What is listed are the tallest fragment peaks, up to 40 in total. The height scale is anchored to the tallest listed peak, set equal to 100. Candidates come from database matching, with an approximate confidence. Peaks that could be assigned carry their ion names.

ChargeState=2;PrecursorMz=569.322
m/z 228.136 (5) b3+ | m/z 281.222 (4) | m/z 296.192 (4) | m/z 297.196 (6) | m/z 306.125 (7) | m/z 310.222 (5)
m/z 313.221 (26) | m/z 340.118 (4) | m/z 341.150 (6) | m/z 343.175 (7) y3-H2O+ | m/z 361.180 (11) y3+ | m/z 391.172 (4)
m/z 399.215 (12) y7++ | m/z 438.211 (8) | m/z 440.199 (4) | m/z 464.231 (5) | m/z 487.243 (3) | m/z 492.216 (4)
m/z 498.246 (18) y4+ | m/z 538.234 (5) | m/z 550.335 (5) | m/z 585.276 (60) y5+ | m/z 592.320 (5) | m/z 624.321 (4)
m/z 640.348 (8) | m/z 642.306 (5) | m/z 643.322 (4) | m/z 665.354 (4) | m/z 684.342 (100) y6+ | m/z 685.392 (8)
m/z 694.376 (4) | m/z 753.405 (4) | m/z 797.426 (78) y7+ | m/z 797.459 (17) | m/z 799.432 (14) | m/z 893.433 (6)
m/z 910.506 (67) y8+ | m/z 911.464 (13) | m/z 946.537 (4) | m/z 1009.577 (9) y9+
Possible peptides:
  GAVLIVSHDAR, probability 50%
  GAVIIVSHDAR, probability 50%

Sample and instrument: Enzymatic digestion was performed using trypsin. The measurements were made on timsTOF Pro.